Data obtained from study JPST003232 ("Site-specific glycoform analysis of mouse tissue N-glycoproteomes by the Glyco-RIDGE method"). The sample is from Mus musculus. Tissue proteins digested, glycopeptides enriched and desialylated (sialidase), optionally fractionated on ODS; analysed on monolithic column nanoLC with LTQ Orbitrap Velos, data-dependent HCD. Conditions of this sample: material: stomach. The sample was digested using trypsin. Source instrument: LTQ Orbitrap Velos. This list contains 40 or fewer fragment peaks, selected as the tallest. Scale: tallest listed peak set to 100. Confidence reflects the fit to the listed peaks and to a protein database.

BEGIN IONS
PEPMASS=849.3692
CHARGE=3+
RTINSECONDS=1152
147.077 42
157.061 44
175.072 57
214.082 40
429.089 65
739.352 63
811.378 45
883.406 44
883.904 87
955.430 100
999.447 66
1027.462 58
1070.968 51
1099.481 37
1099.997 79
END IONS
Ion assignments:
  955.430 y22²⁺
  883.904 y20²⁺+i
  739.352 y16²⁺
  1027.462 y24²⁺
  175.072 b2
  1070.968 y25²⁺
  811.378 y18²⁺
  883.406 y20²⁺
  157.061 b2-H2O
  147.077 a2
  1099.481 y26²⁺
Match: SSSSGSGSGSGSGSPSTGSSGSSSSPGARR
Estimated confidence: highly likely
Mods: none
Molecular formula: C93H156N36O48
Precursor error: -0.6 ppm
Organism: Mus musculus
Measured neutral mass: 2545.086 Da